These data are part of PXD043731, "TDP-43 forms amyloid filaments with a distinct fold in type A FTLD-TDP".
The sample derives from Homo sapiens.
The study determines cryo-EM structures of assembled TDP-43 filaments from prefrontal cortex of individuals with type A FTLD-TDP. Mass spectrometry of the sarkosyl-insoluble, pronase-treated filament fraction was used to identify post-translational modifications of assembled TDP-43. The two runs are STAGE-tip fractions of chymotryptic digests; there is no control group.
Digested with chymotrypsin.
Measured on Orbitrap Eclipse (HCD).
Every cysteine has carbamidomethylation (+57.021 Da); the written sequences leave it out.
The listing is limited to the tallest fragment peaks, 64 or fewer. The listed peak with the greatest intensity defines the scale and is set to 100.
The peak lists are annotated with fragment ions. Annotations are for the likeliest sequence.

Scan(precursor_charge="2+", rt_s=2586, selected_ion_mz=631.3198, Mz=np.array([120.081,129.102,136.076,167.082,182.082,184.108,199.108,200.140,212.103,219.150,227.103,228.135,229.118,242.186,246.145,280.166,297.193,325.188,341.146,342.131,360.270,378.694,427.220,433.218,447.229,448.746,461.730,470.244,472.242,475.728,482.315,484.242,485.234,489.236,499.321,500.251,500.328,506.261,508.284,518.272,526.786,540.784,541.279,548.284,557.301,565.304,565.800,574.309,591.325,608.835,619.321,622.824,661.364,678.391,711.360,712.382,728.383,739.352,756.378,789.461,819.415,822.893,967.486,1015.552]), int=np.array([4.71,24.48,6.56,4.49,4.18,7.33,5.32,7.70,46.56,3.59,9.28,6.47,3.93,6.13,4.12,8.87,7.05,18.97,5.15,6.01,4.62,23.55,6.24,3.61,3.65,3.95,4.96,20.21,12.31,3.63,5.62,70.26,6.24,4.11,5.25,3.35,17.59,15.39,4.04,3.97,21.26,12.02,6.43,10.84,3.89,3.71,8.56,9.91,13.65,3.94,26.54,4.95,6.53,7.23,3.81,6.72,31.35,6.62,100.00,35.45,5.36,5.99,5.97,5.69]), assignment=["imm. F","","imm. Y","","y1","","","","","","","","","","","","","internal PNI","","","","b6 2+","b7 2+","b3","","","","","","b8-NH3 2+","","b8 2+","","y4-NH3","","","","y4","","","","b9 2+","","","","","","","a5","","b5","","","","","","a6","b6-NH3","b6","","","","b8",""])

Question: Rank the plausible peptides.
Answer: RFESVHPNIY
ID confidence: almost certain

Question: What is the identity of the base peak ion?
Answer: m/z 756.378 is assigned as b6, that is, the first 6 residues (RFESVH), charge 1+.

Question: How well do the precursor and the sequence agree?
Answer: -0.1 ppm, based on a calculated m/z of 631.3198.

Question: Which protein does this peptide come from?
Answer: Arf-GAP with GTPase, ANK repeat and PH domain-containing protein 1 (AGAP1, Q9UPQ3), residues 19 to 28 (not unique: other genes encoding it, 1).